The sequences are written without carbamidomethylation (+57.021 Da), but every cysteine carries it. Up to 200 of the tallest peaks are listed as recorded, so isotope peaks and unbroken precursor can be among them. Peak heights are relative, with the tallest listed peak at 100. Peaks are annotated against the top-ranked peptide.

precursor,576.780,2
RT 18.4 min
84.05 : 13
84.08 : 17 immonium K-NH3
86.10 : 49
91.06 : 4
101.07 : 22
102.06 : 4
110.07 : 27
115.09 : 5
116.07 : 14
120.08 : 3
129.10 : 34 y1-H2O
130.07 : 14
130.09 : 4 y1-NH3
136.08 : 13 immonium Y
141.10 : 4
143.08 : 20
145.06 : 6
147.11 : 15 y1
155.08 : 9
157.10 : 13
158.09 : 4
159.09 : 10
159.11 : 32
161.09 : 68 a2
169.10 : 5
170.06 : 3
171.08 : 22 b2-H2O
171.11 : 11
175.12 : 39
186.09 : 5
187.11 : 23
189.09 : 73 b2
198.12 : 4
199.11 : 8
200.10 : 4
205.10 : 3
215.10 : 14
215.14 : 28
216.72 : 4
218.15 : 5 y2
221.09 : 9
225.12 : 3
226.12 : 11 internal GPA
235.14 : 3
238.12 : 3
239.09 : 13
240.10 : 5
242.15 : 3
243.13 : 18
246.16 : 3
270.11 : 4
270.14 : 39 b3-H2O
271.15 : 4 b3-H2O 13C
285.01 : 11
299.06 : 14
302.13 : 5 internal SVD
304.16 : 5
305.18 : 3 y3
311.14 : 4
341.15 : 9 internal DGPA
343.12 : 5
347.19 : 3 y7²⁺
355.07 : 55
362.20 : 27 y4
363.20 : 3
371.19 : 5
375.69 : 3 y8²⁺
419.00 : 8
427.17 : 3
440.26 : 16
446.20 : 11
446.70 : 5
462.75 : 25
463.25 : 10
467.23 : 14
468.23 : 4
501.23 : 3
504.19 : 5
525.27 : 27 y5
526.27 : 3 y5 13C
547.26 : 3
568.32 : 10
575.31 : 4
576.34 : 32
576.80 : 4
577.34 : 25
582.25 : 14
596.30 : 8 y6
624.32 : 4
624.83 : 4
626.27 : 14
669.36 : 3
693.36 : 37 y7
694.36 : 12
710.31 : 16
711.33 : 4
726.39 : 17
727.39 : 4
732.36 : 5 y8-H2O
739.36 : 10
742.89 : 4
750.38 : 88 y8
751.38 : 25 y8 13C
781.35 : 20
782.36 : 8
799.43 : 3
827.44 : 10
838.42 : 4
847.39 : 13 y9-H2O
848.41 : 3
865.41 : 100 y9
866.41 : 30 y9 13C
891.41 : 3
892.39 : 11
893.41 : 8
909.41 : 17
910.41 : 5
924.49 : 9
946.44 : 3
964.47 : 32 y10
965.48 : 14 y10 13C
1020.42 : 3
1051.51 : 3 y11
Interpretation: TSVDGPAYGSAK
ID confidence: confident, 99%
Modified residues: none
Chemical formula: C49H77N13O19
Matched intensity: 43%
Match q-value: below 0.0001
From protein: Oxidoreductase (FRAAL5341, Q0REX8)
Protein positions: 173-184
Protein's organism: Frankia alni
Precursor neutral mass: 1151.545 Da
Likely also present: TMGHAGAIVSGSSGTAQAK (3+), giving b4 at 427.17, b7 at 626.27, b8 at 739.36, b9 at 838.42

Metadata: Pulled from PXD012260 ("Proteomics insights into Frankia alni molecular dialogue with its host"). The sample comes from Frankia alni ACN14a. Experimental condition: strain: ACN14a. The proteins were cleaved with trypsin. Run on Q Exactive.